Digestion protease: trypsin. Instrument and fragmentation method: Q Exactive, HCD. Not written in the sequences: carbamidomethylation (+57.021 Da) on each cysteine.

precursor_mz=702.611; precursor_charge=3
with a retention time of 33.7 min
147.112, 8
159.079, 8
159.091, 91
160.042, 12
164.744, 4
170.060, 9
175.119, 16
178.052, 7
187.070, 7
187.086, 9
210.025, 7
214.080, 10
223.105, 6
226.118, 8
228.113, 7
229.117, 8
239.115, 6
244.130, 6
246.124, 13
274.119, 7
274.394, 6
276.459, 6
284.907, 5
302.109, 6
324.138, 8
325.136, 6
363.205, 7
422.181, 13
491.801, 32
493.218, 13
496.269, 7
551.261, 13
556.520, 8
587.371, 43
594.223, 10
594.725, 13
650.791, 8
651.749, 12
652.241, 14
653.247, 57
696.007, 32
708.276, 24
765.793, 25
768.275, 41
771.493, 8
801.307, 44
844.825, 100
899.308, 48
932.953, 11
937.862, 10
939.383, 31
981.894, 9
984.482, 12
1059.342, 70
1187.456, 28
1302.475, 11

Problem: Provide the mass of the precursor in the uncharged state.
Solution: The m/z less the proton mass (1.00728), all multiplied by 3, is 2104.811 Da.

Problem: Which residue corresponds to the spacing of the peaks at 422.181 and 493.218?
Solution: Between the peaks lies a gap of 71.037, matching alanine (A), for which the residue mass is 71.037.

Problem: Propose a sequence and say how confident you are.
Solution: GSSWSADLDKCMDCASCR (very strong, 99%)

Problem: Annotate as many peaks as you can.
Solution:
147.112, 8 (?)
159.079, 8 (?)
159.091, 91 (Imm-W)
160.042, 12 (?)
164.744, 4 (?)
170.060, 9 (?)
175.119, 16 (y1)
178.052, 7 (?)
187.070, 7 (AD internal)
187.086, 9 (?)
210.025, 7 (?)
214.080, 10 (b3-H2O)
223.105, 6 (?)
226.118, 8 (?)
228.113, 7 (?)
229.117, 8 (DL internal)
239.115, 6 (?)
244.130, 6 (DK internal)
246.124, 13 (SW-CO internal)
274.119, 7 (SW internal)
274.394, 6 (?)
276.459, 6 (?)
284.907, 5 (?)
302.109, 6 (?)
324.138, 8 (?)
325.136, 6 (?)
363.205, 7 (?)
422.181, 13 (y3)
491.801, 32 (?)
493.218, 13 (y4)
496.269, 7 (?)
551.261, 13 (?)
556.520, 8 (?)
587.371, 43 (?)
594.223, 10 (y9^2+)
594.725, 13 (y9^2+ 13C)
650.791, 8 (?)
651.749, 12 (?)
652.241, 14 (?)
653.247, 57 (y5)
696.007, 32 (?)
708.276, 24 (y11^2+)
765.793, 25 (y12^2+)
768.275, 41 (y6)
771.493, 8 (?)
801.307, 44 (y13^2+)
844.825, 100 (y14^2+)
899.308, 48 (y7)
932.953, 11 (?)
937.862, 10 (y15^2+)
939.383, 31 (?)
981.894, 9 (?)
984.482, 12 (?)
1059.342, 70 (y8)
1187.456, 28 (?)
1302.475, 11 (y10)

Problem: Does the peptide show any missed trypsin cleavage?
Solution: 1, after K10.